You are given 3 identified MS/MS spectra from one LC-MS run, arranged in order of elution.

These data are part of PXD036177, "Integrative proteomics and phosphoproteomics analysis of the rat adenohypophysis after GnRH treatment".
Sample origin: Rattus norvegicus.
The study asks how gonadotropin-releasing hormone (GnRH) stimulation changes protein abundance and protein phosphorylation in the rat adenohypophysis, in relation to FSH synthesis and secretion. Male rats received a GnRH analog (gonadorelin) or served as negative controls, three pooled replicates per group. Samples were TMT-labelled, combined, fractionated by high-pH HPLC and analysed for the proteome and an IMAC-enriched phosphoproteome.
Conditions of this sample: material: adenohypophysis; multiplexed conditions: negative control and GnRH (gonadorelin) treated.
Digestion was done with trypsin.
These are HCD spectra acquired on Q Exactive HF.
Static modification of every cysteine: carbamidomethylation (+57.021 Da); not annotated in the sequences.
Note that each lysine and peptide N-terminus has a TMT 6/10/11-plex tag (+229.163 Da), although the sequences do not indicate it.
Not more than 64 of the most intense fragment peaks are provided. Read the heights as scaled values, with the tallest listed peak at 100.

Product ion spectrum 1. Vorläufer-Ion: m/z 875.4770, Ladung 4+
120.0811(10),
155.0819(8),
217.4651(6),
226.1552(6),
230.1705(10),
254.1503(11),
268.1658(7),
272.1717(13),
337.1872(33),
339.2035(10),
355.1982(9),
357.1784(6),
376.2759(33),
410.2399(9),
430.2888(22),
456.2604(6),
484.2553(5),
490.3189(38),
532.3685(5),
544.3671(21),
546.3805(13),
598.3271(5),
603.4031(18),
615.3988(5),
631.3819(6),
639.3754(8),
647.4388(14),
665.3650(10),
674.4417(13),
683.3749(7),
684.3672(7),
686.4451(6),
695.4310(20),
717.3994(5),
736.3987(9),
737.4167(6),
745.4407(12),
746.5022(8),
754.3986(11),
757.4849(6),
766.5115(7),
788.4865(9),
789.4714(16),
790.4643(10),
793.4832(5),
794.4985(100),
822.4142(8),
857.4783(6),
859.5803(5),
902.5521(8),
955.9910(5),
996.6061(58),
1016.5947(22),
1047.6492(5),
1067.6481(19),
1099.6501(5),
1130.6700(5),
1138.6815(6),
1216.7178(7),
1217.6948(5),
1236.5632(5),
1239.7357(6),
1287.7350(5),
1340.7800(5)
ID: TVPPAVPGVTFLSGGQSEEEASINLN[Deamidated]AINK (prob. 0.85)
Modified residues: deamidation on N26
Error: +3.7 ppm
Intensity explained: 46%
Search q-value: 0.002
Fragment assignments:
- imm(F), 120.08
- int PG, 155.08
- intact tag, 230.17
- int VPG, 254.15
- int PAV, 268.17
- int PGVT, 355.20
- y1, 376.28
- b2, 430.29
- y2, 490.32
- y3, 603.40
- y4, 674.44
- b5, 695.43
- y5, 789.47
- b6, 794.50
- y6, 902.55
- y7, 1016.59
- b9, 1047.65
- b10-H2O, 1130.67
- y9, 1216.72

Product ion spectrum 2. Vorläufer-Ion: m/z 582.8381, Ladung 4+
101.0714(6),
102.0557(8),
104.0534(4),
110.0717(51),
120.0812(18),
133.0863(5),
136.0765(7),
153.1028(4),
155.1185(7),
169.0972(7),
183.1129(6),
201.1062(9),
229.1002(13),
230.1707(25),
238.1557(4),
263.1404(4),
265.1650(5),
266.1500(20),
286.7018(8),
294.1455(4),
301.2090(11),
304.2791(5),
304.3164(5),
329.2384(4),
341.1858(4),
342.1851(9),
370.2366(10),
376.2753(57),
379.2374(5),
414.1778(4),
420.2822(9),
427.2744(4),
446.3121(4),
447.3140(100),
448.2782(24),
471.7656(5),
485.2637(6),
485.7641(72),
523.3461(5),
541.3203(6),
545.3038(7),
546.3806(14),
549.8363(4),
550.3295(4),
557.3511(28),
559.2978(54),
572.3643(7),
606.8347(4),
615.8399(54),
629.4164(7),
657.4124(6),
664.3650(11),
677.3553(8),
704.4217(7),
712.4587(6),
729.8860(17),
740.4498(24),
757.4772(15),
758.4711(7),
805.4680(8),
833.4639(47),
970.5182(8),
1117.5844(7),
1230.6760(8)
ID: VLDFEHFLPMLQT[Dehydrated]VAK (prob. 0.90)
Modified residues: dehydration on T13
Error: +5.0 ppm
Intensity explained: 79%
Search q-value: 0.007
Fragment assignments:
- imm(Q), 101.07
- imm(E), 102.06
- imm(M), 104.05
- imm(H), 110.07
- imm(F), 120.08
- int T[Dehydrated]V-CO, 155.12
- int T[Dehydrated]V, 183.11
- int PM-CO, 201.11
- int PM, 229.10
- intact tag, 230.17
- b1, 329.24
- int LPM, 342.19
- y5-H2O^2+, 370.24
- y1, 376.28
- y5^2+, 379.24
- int FEH, 414.18
- y6-NH3^2+, 427.27
- y2, 447.31
- b6^2+, 485.76
- y8-NH3^2+, 541.32
- y3, 546.38
- y8^2+, 549.84
- b3, 557.35
- b7^2+, 559.30
- b8-H2O^2+, 606.83
- b8^2+, 615.84
- y4, 629.42
- b9^2+, 664.37
- b4, 704.42
- b10^2+, 729.89
- y5-NH3, 740.45
- y5, 757.48
- a5, 805.47
- b5, 833.46
- b6, 970.52
- b7, 1117.58
- b8, 1230.68

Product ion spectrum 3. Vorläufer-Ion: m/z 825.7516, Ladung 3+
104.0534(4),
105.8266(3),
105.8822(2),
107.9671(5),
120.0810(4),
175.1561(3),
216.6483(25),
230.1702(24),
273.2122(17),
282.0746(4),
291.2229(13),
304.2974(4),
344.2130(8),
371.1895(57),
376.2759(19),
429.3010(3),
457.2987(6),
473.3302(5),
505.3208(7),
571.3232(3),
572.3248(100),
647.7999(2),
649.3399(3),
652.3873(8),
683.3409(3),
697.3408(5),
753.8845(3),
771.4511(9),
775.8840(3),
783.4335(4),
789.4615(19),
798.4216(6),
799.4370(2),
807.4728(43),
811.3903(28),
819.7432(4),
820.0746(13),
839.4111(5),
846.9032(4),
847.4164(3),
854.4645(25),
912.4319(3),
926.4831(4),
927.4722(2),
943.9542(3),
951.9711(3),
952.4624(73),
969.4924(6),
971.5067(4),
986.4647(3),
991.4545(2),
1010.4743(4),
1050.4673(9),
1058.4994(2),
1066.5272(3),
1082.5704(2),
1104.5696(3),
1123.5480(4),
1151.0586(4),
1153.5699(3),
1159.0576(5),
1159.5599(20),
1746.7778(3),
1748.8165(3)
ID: NLDPEQMSQVLDAMFEK with a sodium ion in place of a proton (+21.982 Da) (unlocalised) (prob. 0.90)
Fragment assignments:
- imm(M), 104.05
- imm(F), 120.08
- intact tag, 230.17
- b1, 344.21
- y1, 376.28
- a2, 429.30
- b2, 457.30
- y2, 505.32
- b3, 572.32
- y3, 652.39
- y4, 783.43
- b5, 798.42
- prec-H2O^3+, 819.74
- prec-NH3^3+, 820.07
- y12^2+, 839.41
- y5, 854.46
- b6, 926.48
- y14-NH3^2+, 943.95
- y14^2+, 952.46
- y16^2+, 1066.53
- y7, 1104.57